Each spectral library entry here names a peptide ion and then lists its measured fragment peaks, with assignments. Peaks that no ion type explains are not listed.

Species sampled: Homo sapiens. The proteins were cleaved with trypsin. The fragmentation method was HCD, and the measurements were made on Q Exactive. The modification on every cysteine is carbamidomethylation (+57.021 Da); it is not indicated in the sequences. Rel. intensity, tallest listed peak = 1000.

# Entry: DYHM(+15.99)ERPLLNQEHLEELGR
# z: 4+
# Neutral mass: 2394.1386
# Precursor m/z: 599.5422
ProductMz & Relative & label \\
853.450 & 88 & y(7)+ \\
716.391 & 241 & y(6)+ \\
706.356 & 55 & y(17)+++ \\
643.302 & 53 & b(10)++ \\
603.308 & 291 & y(5)+ \\
474.267 & 135 & y(4)+ \\
427.229 & 91 & y(7)++ \\
416.156 & 92 & b(3)+ \\
398.145 & 52 & b(3)-H2O+ \\
345.224 & 100 & y(3)+ \\
251.102 & 312 & a(2)+ \\
175.119 & 141 & y(1)+ \\
171.112 & 54 & LG internal \\
158.092 & 53 & y(1)-NH3+ \\
136.075 & 180 & immonium Y \\
110.071 & 1000 & immonium H \\
102.055 & 117 & immonium E \\
101.071 & 59 & immonium Q \\
Confidence: 0.99

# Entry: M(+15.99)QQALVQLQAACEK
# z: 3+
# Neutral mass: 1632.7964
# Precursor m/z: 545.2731
ProductMz & Relative & label \\
930.433 & 184 & y(8)-NH3+ \\
819.399 & 549 & y(7)+ \\
815.409 & 207 & b(7)+ \\
706.316 & 533 & y(6)+ \\
689.287 & 460 & y(6)-NH3+ \\
687.346 & 330 & b(6)+ \\
588.279 & 1000 & b(5)+ \\
578.258 & 912 & y(5)+ \\
507.218 & 454 & y(4)+ \\
475.194 & 715 & b(4)+ \\
436.182 & 386 & y(3)+ \\
404.159 & 276 & b(3)+ \\
276.101 & 217 & b(2)+ \\
258.144 & 173 & y(2)-H2O+ \\
242.149 & 242 & QL internal \\
228.134 & 282 & VQ internal \\
147.112 & 441 & y(1)+ \\
130.086 & 240 & y(1)-NH3+ \\
129.102 & 526 & y(1)-H2O+ \\
102.055 & 178 & immonium E \\
101.071 & 847 & immonium Q \\
Confidence: 0.99

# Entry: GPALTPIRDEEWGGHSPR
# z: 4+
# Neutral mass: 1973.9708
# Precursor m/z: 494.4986
ProductMz & Relative & label \\
818.889 & 428 & y(14)++ \\
768.368 & 1000 & y(13)++ \\
610.307 & 349 & y(6)+ \\
607.634 & 207 & y(16)+++ \\
553.283 & 147 & y(5)+ \\
546.265 & 329 & y(14)+++ \\
512.581 & 397 & y(13)+++ \\
359.202 & 227 & y(3)+ \\
272.171 & 166 & y(2)+ \\
248.634 & 137 & y(4)++ \\
226.118 & 324 & b(3)+ \\
215.138 & 175 & LT internal \\
187.143 & 159 & LT-CO internal \\
185.128 & 248 & AL internal \\
175.118 & 314 & y(1)+ \\
169.097 & 163 & PA internal \\
159.091 & 304 & immonium W \\
157.133 & 370 & AL-CO internal \\
155.081 & 626 & b(2)+ \\
141.102 & 119 & PA-CO internal \\
127.086 & 924 & a(2)+ \\
110.071 & 534 & immonium H \\
102.055 & 191 & immonium E \\
Confidence: 0.99